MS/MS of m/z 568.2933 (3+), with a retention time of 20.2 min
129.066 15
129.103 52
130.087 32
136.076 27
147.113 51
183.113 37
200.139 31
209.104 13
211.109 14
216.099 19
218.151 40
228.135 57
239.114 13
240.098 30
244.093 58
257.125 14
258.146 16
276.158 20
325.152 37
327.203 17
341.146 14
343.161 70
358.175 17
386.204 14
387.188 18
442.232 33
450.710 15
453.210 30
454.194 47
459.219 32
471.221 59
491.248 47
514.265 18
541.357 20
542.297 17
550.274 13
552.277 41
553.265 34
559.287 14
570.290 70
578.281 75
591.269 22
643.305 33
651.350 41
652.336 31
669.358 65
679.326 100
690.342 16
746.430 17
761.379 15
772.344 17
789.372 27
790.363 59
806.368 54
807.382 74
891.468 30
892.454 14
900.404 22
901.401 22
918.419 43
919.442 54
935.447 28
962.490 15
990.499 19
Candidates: {"QVNEVVVQQTSSQEK": "almost certain"}
PTMs: none; Elemental formula: C70H119N21O28; Monoisotopic mass: 1701.8533 Da; Cleavages seen: 11 of 14; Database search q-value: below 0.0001; Order taken from the database: Q1-V2, N3-E4, S12-Q13
Peak annotations: {"y(1)": 147.113, "y(2)": 276.158, "y(4)": 491.248, "y(5)": 578.281, "y(6)": 679.326, "y(7)": 807.382, "y(8)": 935.447, "b(2)": 228.135, "b(4)": 471.221, "b(5)": 570.290, "b(6)": 669.358, "y(1)-H2O": 129.103, "y(1)-NH3": 130.087, "y(2)-H2O": 258.146, "y(3)-H2O": 386.204, "y(3)-NH3": 387.188, "y(7)-H2O": 789.372, "y(7)-NH3": 790.363, "y(8)-NH3": 918.419, "y(8)-H2O^2+": 459.219, "b(2)-NH3": 211.109, "b(3)-NH3": 325.152, "b(4)-H2O": 453.210, "b(4)-NH3": 454.194, "b(5)-H2O": 552.277, "b(5)-NH3": 553.265, "b(6)-H2O": 651.350, "b(6)-NH3": 652.336, "a(2)": 200.139, "a(5)": 542.297, "internal SQ": 216.099, "internal NE": 244.093, "internal QQ": 257.125, "internal VVQ": 327.203, "internal VNE": 343.161, "internal QQT": 358.175, "internal VNEV": 442.232}

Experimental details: The protein sample was treated with trypsin for digestion. Which fragmentation method? HCD.